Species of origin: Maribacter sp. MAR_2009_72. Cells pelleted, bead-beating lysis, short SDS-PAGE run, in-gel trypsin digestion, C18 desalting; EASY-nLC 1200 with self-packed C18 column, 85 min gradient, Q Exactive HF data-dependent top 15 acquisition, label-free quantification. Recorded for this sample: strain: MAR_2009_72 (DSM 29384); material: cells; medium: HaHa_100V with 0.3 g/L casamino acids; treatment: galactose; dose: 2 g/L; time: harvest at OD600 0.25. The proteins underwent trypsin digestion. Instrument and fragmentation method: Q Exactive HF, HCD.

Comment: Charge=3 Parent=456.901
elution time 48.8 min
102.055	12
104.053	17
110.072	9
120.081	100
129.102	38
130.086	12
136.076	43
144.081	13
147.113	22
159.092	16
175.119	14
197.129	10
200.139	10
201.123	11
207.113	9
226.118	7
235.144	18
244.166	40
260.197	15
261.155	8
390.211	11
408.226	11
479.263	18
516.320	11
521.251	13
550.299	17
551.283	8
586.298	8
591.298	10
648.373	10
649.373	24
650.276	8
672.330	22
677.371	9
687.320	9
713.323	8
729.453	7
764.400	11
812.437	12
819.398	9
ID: DRITEGFAAFNK
Confidence: 0.99
Modified residues: none
Formula: C61H93N17O19
Calculated monoisotopic mass: 1367.6834 Da
Backbone bonds with an ion: 6 of 11
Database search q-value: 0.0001
Order taken from the database: D1-G6
Ion assignments: 120.08 Imm-F | 129.10 y1-H2O | 672.33 b6 | 147.11 y1 | 479.26 y4 | 550.30 y5 | 130.09 y1-NH3 | 102.06 Imm-E | 408.23 y3 | 390.21 y3-H2O | 819.40 b7 | 261.16 y2